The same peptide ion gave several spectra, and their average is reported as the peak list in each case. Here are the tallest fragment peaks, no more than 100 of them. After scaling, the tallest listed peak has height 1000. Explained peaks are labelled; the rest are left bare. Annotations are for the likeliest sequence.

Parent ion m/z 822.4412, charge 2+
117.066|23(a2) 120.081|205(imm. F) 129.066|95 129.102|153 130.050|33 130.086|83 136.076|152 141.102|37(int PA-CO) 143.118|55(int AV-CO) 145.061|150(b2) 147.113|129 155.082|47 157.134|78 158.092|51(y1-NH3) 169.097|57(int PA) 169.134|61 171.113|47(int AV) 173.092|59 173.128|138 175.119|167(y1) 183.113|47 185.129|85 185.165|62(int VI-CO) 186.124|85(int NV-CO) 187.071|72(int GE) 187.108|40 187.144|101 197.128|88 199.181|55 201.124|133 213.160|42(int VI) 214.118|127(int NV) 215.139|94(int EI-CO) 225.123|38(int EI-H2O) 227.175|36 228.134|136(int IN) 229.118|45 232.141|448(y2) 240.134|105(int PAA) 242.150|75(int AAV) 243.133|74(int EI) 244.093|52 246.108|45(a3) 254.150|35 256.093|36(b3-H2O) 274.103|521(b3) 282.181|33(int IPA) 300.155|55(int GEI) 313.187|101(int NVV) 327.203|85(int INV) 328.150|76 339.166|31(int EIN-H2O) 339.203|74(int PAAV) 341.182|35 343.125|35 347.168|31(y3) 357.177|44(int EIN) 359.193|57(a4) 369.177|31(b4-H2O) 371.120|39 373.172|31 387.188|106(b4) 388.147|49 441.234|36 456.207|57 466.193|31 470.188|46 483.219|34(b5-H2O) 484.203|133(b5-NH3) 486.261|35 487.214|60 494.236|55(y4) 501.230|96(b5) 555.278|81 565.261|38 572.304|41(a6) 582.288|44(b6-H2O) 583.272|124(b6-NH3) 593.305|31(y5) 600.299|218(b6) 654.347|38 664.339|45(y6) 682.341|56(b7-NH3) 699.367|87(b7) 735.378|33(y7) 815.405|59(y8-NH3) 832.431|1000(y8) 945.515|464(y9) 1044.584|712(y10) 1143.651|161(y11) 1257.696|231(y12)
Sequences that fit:
1) SGEINVVIPAAVFDGR [almost certain, 99%]
Modifications: none | Chemical formula: C73H118N20O23 | Theoretical neutral mass: 1642.8679 Da | Share of listed intensity explained: 74% | Source protein: Uncharacterized protein YdeI (ydeI, P31130) | Order taken from the database: S1-G2

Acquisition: This sample is of Escherichia coli origin. Which fragmentation method? HCD.